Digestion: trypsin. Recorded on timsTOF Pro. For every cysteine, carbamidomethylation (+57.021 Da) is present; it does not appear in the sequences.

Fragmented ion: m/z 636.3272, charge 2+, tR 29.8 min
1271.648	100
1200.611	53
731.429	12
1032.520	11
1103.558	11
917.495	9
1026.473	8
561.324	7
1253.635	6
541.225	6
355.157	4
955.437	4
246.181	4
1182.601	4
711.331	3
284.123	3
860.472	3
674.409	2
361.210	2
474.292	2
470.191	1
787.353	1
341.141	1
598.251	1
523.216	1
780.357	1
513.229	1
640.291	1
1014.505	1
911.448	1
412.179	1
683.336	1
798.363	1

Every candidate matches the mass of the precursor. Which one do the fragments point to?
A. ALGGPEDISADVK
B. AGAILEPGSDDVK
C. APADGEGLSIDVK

C
Matched b and y ions stand at 6 for A, 5 for B and 19 for C.

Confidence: 0.99
Ion assignments:
m/z 246.181: y2
m/z 284.123: internal PAD
m/z 355.157: b4
m/z 361.210: y3
m/z 412.179: b5
m/z 470.191: internal PADGE
m/z 474.292: y4
m/z 513.229: a6
m/z 523.216: b6-H2O
m/z 541.225: b6
m/z 561.324: y5
m/z 598.251: b7
m/z 674.409: y6
m/z 683.336: a8
m/z 711.331: b8
m/z 731.429: y7
m/z 780.357: b9-H2O
m/z 798.363: b9
m/z 860.472: y8
m/z 911.448: b10
m/z 917.495: y9
m/z 1014.505: y10-H2O
m/z 1026.473: b11
m/z 1032.520: y10
m/z 1103.558: y11
m/z 1182.601: y12-H2O
m/z 1200.611: y12
m/z 1271.648: precursor